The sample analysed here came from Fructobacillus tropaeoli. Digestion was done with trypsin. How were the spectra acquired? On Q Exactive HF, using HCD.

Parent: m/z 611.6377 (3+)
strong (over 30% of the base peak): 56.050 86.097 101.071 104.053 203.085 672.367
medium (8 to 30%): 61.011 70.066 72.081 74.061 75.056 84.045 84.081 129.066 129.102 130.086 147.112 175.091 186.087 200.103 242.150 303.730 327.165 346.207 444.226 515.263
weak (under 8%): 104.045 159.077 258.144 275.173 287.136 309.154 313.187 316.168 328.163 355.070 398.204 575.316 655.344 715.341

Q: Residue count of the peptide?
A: Peptide length = 17 residues.

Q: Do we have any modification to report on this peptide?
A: No, nothing to report.

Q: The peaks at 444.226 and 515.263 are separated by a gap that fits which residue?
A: The peaks are 71.037 apart, matching alanine (A) with residue mass 71.037.

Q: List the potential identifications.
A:
1) MALQAQTTGQMPTQAQK [near certain, 99%]

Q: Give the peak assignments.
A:
m/z 70.066: imm P
m/z 74.061: y1++
m/z 84.045: imm Q-NH3
m/z 84.081: imm K-NH3
m/z 86.097: imm L/I
m/z 101.071: imm Q
m/z 104.053: imm M
m/z 129.102: y1-H2O+
m/z 130.086: y1-NH3+
m/z 147.112: y1+
m/z 159.077: internal TG
m/z 175.091: a2+
m/z 186.087: internal GQ
m/z 200.103: internal QA
m/z 203.085: b2+
m/z 242.150: internal LQ
m/z 258.144: y2-NH3+
m/z 275.173: y2+
m/z 287.136: internal TGQ
m/z 309.154: internal PTQ-H2O
m/z 313.187: internal ALQ
m/z 316.168: b3+
m/z 327.165: internal PTQ
m/z 328.163: internal QAQ
m/z 346.207: y3+
m/z 398.204: internal PTQA
m/z 444.226: b4+
m/z 515.263: b5+
m/z 575.316: y5+
m/z 655.344: y6-NH3+
m/z 672.367: y6+